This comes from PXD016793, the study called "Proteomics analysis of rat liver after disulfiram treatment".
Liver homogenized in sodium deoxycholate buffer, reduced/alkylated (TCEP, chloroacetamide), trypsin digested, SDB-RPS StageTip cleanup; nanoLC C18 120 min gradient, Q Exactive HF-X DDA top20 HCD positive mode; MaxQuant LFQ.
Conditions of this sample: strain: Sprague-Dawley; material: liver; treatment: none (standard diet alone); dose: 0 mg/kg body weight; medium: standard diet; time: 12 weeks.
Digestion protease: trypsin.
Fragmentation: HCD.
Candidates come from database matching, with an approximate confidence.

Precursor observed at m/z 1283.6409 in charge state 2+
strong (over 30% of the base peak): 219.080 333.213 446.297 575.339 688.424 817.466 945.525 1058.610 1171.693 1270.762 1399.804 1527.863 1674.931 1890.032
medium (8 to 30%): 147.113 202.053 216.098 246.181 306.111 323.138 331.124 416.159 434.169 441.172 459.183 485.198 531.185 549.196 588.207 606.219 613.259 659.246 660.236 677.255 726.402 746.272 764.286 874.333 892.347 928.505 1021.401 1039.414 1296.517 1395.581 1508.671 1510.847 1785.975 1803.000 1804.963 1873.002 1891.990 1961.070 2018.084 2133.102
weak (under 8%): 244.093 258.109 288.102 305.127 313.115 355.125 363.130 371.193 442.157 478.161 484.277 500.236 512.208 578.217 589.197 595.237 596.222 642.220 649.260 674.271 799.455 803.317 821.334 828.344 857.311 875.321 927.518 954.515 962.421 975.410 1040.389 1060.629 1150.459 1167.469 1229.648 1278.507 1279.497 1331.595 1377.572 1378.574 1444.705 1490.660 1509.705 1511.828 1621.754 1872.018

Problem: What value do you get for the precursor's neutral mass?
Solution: A neutral mass of 2565.267 Da follows from (m/z − 1.00728) × 2.

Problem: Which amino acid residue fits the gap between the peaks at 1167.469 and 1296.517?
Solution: Measured gap 129.048 versus residue mass 129.043: a match to glutamate (E).

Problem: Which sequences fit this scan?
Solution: {"AM(ox)SQDGASQFQEVILQELELSVK": 0.99}

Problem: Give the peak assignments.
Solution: 147.113 is y1, 216.098 is SQ internal, 219.080 is b2, 244.093 is QD internal, 246.181 is y2, 258.109 is QE internal, 288.102 is b3-H2O, 306.111 is b3, 313.115 is SQD-H2O internal, 331.124 is SQD internal, 333.213 is y3, 371.193 is LQE internal, 416.159 is b4-H2O, 434.169 is b4, 446.297 is y4, 478.161 is M(ox)SQD internal, 484.277 is ILQE internal, 485.198 is b5-CH4SO, 500.236 is QELE internal, 531.185 is b5-H2O, 549.196 is b5, 575.339 is y5, 588.207 is b6-H2O, 589.197 is b6-NH3, 606.219 is b6, 613.259 is b7-CH4SO, 649.260 is a7, 659.246 is b7-H2O, 677.255 is b7, 688.424 is y6, 746.272 is b8-H2O, 764.286 is b8, 799.455 is y7-H2O, 817.466 is y7, 828.344 is b9-CH4SO, 874.333 is b9-H2O, 875.321 is b9-NH3, 892.347 is b9, 927.518 is y8-H2O, 928.505 is y8-NH3, 945.525 is y8, 975.410 is b10-CH4SO, 1021.401 is b10-H2O, 1039.414 is b10, 1058.610 is y9, 1167.469 is b11, 1171.693 is y10, 1270.762 is y11, 1278.507 is b12-H2O, 1279.497 is b12-NH3, 1296.517 is b12, 1331.595 is b13-CH4SO, 1377.572 is b13-H2O, 1378.574 is b13-H2O isotope, 1395.581 is b13, 1399.804 is y12, 1490.660 is b14-H2O, 1508.671 is b14, 1510.847 is y13-NH3, 1527.863 is y13, 1621.754 is b15, 1674.931 is y14, 1785.975 is y15-NH3, 1803.000 is y15, 1872.018 is y16-H2O, 1873.002 is y16-NH3, 1890.032 is y16, 1961.070 is y17, 2018.084 is y18, 2133.102 is y19

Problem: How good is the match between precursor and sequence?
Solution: Error in ppm: +1.6 (calculated m/z 1283.6389).

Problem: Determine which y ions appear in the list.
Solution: y1, y2, y3, y4, y5, y6, y7, y8, y9, y10, y11, y12, y13, y14, y15, y16, y17, y18 and y19.

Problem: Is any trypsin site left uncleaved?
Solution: It has none.